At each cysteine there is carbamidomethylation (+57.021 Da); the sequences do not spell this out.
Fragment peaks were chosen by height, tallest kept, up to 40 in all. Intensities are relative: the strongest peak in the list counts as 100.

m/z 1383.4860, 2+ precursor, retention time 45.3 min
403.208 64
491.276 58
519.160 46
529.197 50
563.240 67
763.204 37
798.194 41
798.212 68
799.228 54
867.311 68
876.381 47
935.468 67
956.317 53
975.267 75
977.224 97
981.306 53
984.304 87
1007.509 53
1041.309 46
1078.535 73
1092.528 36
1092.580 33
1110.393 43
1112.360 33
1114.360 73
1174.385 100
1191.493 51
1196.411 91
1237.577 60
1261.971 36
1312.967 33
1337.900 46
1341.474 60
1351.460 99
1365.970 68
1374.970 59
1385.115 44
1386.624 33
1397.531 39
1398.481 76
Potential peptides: {"MDACCCSVGAAWGTEECEECPMR": "probable, 90%"}
Modified residues: only the fixed ones
Molecular formula: C106H164N32O41S7
Calculated mass: 2764.9777 Da
Explained intensity: 26%
Bonds covered: 8 of 22
Protein match: Fibrillin-1 (FBN1, P35555)
Residues: 977-999
Observed mass: 2764.957 Da
Order not fixed by the main ion series: M1-C6, S7-V8, A11-W12, G13-E15, E16-E19, P21-R23
Labelled peaks:
y3: 403.208
y4: 563.240
b6: 798.212
b8: 984.304
b9: 1041.309
y8: 1110.393
b10: 1112.360
b12-H2O: 1351.460
parent-NH3 2+: 1374.970
y11: 1397.531

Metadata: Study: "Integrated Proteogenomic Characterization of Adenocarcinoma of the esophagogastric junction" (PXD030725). The material is from Homo sapiens. The proteins were cleaved with trypsin. MS used: autoflex.